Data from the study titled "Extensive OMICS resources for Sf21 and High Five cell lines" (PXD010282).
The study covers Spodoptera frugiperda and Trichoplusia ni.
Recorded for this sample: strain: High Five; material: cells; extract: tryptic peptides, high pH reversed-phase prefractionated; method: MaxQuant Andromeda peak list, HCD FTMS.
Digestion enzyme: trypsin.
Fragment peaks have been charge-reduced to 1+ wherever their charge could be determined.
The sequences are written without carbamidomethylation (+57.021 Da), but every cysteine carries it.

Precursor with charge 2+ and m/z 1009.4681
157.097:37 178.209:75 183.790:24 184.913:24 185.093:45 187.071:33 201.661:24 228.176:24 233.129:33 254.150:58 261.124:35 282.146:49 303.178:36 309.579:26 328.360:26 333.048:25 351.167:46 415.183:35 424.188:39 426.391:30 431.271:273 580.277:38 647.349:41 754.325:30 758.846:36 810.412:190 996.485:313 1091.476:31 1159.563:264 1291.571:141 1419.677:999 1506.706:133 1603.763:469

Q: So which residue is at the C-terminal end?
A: The residue is lysine (K).

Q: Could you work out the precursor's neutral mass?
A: By the relation M = (m/z − 1.00728) × 2, M is 2016.922 Da.

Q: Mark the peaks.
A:
* 431.271 = y(3)
* 647.349 = y(5)
* 810.412 = y(6)
* 996.485 = y(7)
* 1159.563 = y(8)
* 580.277 = y(8)^2
* 1419.677 = y(10)
* 1506.706 = y(11)
* 1603.763 = y(12)
* 187.071 = b(2)
* 415.183 = b(4)
* 282.146 = b(3)-H2O
* 157.097 = internal PS-CO
* 185.093 = internal PS
* 233.129 = internal PY-CO
* 261.124 = internal PY
* 424.188 = internal PYY

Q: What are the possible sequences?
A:
  EGIDPSPYYWYTDQRK	99%

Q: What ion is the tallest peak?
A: The identity of the m/z 1419.677 peak is y(10): the last 10 residues (PYYWYTDQRK), charge 1+.

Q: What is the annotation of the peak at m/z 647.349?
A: m/z 647.349: y(5), the last 5 residues (TDQRK), charge 1+.

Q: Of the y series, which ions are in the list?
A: y3, y5, y6, y7, y8, y10, y11 and y12.